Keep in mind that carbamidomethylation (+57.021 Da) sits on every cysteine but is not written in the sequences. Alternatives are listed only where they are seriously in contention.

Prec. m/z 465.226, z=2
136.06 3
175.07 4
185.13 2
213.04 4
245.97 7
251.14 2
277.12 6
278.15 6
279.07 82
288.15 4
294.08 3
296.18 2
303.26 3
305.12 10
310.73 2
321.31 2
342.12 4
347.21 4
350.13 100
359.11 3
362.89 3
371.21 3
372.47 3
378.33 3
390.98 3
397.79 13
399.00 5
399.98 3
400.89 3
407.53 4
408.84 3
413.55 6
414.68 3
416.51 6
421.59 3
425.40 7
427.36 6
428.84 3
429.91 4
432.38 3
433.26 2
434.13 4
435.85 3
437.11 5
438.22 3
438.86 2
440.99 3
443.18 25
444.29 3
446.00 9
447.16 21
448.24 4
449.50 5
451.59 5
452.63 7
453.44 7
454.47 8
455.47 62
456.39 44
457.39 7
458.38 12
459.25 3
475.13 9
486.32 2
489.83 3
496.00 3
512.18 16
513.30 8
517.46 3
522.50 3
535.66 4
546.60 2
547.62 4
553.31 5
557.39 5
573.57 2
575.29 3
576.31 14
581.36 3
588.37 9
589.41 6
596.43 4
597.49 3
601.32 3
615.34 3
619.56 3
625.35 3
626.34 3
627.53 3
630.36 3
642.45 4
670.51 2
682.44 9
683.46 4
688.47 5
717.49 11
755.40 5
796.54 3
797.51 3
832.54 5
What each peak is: 455.47 [b4]; 458.38 [y3-NH3]; 717.49 [y5]; 588.37 [y4]; 475.13 [y3]; 832.54 [y6]; 755.40 [b6]; 342.12 [b3]; 136.06 [imm Y]; 459.25 [y3-NH3 iso1]; 185.13 [a2]
What it could be:
1) PDELYHR (prob. 85%)
PTMs: none
Theoretical neutral mass: 928.4403 Da
Backbone bonds with an ion: 5 of 6
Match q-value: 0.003
Protein: Uncharacterized protein YdfG (ydfG, P96684)
Measured neutral mass: 928.437 Da
Termini: one end was not made by the enzyme
Stretches of unproven order: Y5-H6

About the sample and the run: The sample was prepared from Bacillus subtilis subsp. subtilis str. 168. The sample: strain: 168 trp+; material: cells (intracellular proteins); extract: Arg-C digest; method: LTQ Orbitrap Elite, CID. Spectra were acquired by CID fragmentation. Low-resolution MS/MS; allow 0.5 m/z on fragment masses.